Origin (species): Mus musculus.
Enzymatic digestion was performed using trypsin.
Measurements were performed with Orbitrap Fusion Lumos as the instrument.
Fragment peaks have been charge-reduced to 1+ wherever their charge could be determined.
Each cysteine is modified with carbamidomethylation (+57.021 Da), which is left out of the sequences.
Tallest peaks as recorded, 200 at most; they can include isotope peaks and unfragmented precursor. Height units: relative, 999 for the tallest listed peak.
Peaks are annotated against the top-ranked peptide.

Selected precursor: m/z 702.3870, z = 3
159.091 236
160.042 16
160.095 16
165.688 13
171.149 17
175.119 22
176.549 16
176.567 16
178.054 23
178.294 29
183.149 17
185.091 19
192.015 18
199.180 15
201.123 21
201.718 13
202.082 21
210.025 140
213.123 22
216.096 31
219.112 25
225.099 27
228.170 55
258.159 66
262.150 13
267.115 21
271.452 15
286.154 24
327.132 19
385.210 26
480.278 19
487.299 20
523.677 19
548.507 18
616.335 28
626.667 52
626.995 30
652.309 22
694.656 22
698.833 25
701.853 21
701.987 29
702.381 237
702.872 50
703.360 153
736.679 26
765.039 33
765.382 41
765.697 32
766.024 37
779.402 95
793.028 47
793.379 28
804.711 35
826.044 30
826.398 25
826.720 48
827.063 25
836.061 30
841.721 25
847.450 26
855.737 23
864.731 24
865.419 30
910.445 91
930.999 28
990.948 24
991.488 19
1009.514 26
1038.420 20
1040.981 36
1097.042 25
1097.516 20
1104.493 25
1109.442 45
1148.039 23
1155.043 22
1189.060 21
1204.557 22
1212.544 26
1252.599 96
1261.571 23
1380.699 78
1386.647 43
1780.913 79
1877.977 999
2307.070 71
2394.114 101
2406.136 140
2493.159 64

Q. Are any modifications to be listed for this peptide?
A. None to report.

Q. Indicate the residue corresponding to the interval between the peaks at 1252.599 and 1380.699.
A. They sit 128.100 apart, and that matches lysine (K) (residue mass 128.095).

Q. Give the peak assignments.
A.
175.119 → y1 +R
487.299 → y4 +ALQ
616.335 → y5 +E
779.402 → y6 +Y
910.445 → y7 +M
1009.514 → y8 +V
1252.599 → y10 +DQ
1380.699 → y11 +K
847.450 → y14^2 +ISI
1780.913 → y15 +S
1877.977 → y16 +P
626.667 → y16^3
228.170 → b2 +VK
286.154 → y2-NH3
702.381 → precursor^3
185.091 → internal PS
201.123 → internal SI
385.210 → internal PSIS

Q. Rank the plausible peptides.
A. {"VKPSISIKDQVMYEALQR": "99%"}